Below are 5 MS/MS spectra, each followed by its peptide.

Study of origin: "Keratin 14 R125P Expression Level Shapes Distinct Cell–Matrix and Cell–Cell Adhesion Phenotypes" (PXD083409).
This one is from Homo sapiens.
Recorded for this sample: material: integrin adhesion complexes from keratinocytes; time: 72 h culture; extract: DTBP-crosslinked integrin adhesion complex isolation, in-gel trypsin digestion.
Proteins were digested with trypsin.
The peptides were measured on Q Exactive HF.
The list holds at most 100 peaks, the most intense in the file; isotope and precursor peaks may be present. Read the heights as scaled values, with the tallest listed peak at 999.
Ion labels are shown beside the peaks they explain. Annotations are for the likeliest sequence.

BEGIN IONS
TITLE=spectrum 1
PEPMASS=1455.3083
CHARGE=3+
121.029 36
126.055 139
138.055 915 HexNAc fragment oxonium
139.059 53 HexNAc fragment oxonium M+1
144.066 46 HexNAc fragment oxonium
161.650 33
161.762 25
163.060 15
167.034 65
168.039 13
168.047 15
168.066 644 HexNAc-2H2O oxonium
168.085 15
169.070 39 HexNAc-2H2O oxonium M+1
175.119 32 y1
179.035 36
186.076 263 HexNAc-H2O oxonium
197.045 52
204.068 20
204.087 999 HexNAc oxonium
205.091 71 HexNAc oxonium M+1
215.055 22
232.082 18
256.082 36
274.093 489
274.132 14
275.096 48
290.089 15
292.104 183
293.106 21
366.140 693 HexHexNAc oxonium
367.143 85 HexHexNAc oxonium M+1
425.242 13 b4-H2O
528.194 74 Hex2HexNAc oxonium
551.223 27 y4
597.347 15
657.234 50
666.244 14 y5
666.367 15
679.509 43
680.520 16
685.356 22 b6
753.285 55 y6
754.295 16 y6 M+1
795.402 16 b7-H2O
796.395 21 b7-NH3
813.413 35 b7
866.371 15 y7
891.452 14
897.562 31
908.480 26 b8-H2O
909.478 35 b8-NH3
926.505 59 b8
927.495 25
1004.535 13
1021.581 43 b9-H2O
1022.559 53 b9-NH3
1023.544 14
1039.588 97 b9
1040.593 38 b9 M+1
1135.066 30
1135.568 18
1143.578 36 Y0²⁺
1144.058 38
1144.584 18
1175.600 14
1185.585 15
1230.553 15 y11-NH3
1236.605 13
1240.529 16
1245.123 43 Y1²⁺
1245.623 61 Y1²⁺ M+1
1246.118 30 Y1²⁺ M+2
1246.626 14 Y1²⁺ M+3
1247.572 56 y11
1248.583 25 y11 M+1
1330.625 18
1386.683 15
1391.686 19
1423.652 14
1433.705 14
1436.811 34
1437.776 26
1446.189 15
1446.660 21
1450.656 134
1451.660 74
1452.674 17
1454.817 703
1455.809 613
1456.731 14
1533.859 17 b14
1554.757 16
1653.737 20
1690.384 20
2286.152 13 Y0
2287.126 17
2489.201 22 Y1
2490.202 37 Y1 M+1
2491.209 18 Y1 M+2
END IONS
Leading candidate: IESINQQLLPLGNISDNM[Oxidation]DR carrying about 2077 Da of N-glycan of unsettled composition, taking the precursor as the M+1 isotope peak
Chance of being right: 90%
Measured neutral mass: 4362.903 Da

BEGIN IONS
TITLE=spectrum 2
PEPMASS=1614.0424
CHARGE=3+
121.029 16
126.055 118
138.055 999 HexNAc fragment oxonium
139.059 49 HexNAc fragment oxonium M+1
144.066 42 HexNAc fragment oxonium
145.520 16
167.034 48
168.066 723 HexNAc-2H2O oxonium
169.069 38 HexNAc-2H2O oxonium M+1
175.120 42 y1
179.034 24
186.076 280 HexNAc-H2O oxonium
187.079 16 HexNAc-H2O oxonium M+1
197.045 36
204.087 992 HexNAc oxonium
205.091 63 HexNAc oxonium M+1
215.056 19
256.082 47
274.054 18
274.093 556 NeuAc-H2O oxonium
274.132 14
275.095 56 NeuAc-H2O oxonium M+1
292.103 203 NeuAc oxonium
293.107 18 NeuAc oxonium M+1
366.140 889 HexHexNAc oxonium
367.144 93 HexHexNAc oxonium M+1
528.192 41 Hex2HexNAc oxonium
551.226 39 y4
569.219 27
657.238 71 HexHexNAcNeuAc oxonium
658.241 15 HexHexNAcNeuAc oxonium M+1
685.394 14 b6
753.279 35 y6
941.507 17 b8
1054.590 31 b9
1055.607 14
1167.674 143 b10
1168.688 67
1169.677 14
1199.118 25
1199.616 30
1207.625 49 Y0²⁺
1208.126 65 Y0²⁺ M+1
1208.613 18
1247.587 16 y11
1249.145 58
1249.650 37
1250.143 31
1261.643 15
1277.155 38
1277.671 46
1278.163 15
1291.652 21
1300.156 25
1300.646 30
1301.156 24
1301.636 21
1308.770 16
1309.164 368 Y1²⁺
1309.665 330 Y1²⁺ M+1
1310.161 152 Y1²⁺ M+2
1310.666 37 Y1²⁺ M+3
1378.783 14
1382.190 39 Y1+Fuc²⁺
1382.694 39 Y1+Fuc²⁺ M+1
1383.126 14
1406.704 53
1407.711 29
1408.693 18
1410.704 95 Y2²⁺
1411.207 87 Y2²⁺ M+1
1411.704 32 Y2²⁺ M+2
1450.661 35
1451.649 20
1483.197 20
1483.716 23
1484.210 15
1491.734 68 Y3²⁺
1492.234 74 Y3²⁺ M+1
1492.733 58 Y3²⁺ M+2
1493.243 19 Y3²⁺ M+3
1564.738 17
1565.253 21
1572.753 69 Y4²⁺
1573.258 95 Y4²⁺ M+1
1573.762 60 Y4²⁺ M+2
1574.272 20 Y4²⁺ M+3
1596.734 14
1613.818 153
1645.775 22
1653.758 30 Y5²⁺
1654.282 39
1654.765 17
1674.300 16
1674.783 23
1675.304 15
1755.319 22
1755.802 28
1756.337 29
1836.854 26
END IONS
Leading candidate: KIESINQQLLPLGN[Glycan:HexNAc5Hex6Fuc1NeuAc1]ISDNM[Oxidation]DR isolated at M+1
Chance of being right: 90%
Mods: an N-glycan of composition HexNAc5Hex6Fuc1NeuAc1 on N14 and oxidation on M19
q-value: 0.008
From protein: Laminin subunit alpha-3 (LAMA3, Q16787)
Measured neutral mass: 4839.105 Da (M+1 peak)

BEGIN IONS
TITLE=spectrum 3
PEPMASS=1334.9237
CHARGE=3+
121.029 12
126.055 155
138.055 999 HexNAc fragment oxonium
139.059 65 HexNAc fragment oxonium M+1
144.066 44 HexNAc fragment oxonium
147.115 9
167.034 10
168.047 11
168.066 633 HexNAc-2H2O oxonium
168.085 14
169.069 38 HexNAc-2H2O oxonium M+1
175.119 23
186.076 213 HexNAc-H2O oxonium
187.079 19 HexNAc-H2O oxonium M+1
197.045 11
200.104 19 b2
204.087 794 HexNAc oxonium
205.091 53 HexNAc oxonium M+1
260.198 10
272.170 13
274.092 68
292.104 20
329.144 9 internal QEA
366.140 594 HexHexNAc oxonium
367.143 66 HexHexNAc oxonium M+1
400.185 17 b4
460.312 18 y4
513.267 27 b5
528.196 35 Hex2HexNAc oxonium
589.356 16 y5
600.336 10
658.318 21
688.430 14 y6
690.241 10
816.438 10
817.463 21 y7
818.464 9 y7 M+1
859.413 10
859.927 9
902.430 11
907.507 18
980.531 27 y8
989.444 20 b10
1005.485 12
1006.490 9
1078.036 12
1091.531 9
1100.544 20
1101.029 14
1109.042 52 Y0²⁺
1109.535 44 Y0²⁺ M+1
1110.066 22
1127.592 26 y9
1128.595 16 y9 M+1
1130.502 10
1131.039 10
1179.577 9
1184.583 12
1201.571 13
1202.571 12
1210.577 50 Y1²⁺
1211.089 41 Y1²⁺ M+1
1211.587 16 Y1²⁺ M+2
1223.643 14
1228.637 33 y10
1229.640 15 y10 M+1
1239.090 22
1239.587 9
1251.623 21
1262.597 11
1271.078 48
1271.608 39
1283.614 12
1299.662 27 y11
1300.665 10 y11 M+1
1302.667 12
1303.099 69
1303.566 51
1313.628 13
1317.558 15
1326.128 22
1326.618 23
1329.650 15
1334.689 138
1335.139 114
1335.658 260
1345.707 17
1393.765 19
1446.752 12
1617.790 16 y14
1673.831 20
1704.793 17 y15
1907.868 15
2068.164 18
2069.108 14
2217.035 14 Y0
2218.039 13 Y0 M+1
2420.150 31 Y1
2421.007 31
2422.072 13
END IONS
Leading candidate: AQEALSM[Oxidation]GNATFYEVESILK, glycosylated (about 1785 Da of glycan, composition uncertain), taking the precursor as the M+1 isotope peak
Chance of being right: 90%
Measured neutral mass: 4001.749 Da

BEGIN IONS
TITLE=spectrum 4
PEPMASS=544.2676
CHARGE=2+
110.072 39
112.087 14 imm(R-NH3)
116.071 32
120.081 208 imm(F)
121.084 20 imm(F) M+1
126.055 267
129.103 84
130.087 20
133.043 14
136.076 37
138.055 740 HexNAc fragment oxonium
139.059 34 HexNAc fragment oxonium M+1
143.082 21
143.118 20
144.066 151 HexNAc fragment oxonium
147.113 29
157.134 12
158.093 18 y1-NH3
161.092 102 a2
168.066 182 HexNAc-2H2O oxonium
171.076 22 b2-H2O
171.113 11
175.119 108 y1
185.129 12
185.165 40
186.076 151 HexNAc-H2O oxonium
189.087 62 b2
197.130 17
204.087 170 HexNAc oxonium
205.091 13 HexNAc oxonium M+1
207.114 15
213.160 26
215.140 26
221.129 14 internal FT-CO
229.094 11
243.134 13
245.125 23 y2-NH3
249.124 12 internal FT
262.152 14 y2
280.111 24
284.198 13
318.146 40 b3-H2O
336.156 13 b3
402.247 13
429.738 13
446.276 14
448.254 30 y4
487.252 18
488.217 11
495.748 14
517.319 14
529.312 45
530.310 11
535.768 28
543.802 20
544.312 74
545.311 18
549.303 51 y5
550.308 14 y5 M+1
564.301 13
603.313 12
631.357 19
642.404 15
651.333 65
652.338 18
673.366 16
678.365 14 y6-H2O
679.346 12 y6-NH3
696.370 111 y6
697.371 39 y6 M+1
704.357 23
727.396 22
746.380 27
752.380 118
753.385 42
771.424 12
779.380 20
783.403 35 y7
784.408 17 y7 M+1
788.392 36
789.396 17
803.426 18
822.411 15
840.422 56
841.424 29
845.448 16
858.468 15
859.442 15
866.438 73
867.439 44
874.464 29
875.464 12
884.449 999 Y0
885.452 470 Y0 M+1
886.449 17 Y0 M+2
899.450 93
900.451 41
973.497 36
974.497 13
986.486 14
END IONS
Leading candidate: TSFTSVSR and O-linked sugar of composition HexNAc1 (+203.079 Da), position not fixed by the fragments
Chance of being right: 90%
Measured neutral mass: 1086.521 Da

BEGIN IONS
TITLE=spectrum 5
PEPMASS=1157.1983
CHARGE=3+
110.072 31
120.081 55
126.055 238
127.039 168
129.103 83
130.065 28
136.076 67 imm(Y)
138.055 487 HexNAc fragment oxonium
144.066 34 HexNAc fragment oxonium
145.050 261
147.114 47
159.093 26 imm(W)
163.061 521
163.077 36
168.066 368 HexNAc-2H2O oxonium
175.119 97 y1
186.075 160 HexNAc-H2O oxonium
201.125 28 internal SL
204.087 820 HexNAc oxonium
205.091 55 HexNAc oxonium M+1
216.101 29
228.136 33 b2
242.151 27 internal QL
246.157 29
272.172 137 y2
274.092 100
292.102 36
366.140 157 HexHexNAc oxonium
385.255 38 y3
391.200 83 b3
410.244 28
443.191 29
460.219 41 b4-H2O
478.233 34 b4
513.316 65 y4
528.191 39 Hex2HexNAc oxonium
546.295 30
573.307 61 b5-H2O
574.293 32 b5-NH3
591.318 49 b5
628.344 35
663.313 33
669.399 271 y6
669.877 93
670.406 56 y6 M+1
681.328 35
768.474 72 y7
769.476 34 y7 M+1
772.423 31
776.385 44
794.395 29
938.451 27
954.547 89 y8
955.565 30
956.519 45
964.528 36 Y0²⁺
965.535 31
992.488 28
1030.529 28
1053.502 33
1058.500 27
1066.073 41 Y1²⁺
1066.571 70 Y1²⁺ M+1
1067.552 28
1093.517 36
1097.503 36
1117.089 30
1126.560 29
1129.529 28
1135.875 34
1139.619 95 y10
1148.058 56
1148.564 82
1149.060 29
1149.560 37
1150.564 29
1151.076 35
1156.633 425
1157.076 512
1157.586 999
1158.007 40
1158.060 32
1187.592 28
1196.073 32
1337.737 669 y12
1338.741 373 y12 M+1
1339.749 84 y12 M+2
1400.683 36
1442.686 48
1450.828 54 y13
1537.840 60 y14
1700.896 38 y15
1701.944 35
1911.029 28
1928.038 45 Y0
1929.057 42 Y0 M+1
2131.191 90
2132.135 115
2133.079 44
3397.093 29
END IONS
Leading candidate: LNYSLPTGQWVGVQLPR carrying about 1541 Da of N-glycan of unsettled composition, taking the precursor as the M+1 isotope peak
Chance of being right: 90%
Measured neutral mass: 3468.573 Da